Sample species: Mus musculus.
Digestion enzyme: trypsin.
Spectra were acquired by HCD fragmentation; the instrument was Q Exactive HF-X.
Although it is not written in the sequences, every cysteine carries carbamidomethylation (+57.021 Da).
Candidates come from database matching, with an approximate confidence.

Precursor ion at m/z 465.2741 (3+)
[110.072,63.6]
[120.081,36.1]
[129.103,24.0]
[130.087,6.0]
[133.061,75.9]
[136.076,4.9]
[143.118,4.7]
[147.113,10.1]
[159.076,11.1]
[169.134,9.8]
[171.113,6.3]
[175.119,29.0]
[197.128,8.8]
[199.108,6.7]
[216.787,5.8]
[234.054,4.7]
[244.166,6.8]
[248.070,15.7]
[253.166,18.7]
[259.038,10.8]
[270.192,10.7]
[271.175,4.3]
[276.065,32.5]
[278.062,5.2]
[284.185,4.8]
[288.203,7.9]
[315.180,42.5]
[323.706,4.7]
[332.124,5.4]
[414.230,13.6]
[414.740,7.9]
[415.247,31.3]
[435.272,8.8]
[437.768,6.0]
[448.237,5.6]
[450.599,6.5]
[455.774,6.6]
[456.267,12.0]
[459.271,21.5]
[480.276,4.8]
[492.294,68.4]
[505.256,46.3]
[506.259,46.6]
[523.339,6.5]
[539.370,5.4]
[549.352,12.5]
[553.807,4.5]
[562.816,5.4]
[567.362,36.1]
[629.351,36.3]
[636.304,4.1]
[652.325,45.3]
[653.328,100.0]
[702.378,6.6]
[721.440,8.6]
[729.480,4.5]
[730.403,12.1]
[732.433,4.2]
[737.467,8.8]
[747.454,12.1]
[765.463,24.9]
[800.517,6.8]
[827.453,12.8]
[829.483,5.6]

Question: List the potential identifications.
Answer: {"LRPVTPTHGFLR": 0.99}

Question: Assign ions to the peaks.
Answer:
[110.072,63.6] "Imm-H"
[120.081,36.1] "Imm-F"
[129.103,24.0] "?"
[130.087,6.0] "?"
[133.061,75.9] "?"
[136.076,4.9] "?"
[143.118,4.7] "?"
[147.113,10.1] "?"
[159.076,11.1] "?"
[169.134,9.8] "int. PV-CO"
[171.113,6.3] "int. TP-CO"
[175.119,29.0] "y1"
[197.128,8.8] "int. PV"
[199.108,6.7] "int. TP"
[216.787,5.8] "?"
[234.054,4.7] "?"
[244.166,6.8] "?"
[248.070,15.7] "?"
[253.166,18.7] "b2-NH3"
[259.038,10.8] "?"
[270.192,10.7] "b2"
[271.175,4.3] "y2-NH3"
[276.065,32.5] "?"
[278.062,5.2] "?"
[284.185,4.8] "b5 2+"
[288.203,7.9] "y2"
[315.180,42.5] "y5 2+"
[323.706,4.7] "b6-H2O 2+"
[332.124,5.4] "?"
[414.230,13.6] "y7 2+"
[414.740,7.9] "?"
[415.247,31.3] "?"
[435.272,8.8] "y3"
[437.768,6.0] "?"
[448.237,5.6] "?"
[450.599,6.5] "?"
[455.774,6.6] "?"
[456.267,12.0] "?"
[459.271,21.5] "precursor-H2O 3+"
[480.276,4.8] "b9 2+"
[492.294,68.4] "y4"
[505.256,46.3] "?"
[506.259,46.6] "?"
[523.339,6.5] "?"
[539.370,5.4] "a5"
[549.352,12.5] "b5-H2O"
[553.807,4.5] "b10 2+"
[562.816,5.4] "y10 2+"
[567.362,36.1] "b5"
[629.351,36.3] "y5"
[636.304,4.1] "?"
[652.325,45.3] "?"
[653.328,100.0] "?"
[702.378,6.6] "?"
[721.440,8.6] "?"
[729.480,4.5] "?"
[730.403,12.1] "y6"
[732.433,4.2] "?"
[737.467,8.8] "a7"
[747.454,12.1] "b7-H2O"
[765.463,24.9] "b7"
[800.517,6.8] "?"
[827.453,12.8] "y7"
[829.483,5.6] "?"

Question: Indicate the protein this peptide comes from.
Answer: Synemin (Synm, Q70IV5), residues 426 to 437.

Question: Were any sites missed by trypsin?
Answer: Zero missed sites.

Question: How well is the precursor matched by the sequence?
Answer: The calculated m/z comes out at 465.2736, for an error of +1.1 ppm.